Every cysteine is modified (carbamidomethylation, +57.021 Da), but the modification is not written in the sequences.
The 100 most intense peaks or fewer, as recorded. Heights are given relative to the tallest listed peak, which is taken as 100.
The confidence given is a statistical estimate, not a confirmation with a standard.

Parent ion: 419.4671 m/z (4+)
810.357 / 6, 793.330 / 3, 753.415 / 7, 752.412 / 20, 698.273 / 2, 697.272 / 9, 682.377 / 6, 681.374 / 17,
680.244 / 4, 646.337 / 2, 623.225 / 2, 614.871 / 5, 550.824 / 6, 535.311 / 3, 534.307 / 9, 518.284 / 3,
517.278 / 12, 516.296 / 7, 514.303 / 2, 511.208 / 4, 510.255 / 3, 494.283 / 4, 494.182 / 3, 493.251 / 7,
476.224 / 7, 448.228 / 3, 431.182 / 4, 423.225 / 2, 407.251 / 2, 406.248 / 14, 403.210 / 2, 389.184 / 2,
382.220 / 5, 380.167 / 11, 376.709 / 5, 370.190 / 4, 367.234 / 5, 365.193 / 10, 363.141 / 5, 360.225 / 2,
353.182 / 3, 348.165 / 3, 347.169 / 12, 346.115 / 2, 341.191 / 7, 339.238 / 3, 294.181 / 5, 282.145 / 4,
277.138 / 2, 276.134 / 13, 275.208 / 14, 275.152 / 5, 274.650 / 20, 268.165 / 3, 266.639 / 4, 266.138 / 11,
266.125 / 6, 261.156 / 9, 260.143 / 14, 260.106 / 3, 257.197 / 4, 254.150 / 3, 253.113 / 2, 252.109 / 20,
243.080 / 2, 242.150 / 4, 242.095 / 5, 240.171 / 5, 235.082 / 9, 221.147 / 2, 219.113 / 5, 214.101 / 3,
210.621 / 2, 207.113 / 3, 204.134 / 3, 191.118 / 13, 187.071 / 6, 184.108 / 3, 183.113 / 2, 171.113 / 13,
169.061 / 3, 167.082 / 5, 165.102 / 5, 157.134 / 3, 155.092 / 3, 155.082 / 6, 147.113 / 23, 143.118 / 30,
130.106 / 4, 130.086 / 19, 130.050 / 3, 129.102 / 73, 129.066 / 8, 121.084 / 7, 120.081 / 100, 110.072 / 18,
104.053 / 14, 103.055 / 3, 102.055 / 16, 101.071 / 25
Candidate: LNHQMEGLAFQMKK (prob. 0.99)
Chemical formula: C73H119N21O20S2; Theoretical neutral mass: 1673.8382 Da; Error: +0.7 ppm; Intensity explained: 59%; Bonds covered: 9 of 13; Protein match: Apolipoprotein A-IV (Apoa4, P06728); Species: Mus musculus; Neutral mass: 1673.839 Da
Peak annotations: 147.11 (y1), 275.21 (y2), 406.25 (y3), 534.31 (y4), 681.37 (y5), 341.19 (y5^2), 752.41 (y6), 376.71 (y6^2), 365.19 (b3), 493.25 (b4), 810.36 (b7), 510.26 (b13^3), 129.10 (y1-H2O), 130.09 (y1-NH3), 257.20 (y2-H2O), 516.30 (y4-H2O), 517.28 (y4-NH3), 348.17 (b3-NH3), 476.22 (b4-NH3), 793.33 (b7-NH3), 242.15 (GLA internal), 347.17 (AFQ internal), 380.17 (NHQ internal), 511.21 (NHQM internal), 101.07 (imm Q), 102.06 (imm E), 104.05 (imm M), 110.07 (imm H), 120.08 (imm F), 121.08 (imm F isotope), 130.11 (y1-H2O isotope), 407.25 (y3 isotope), 518.28 (y4-NH3 isotope), 535.31 (y4 isotope), 682.38 (y5 isotope), 753.42 (y6 isotope)

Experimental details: The sample was obtained from Mus musculus. Recorded for this sample: fraction: SAX fraction pH 11. The enzyme used for digestion was trypsin. Precursor fragmentation: HCD.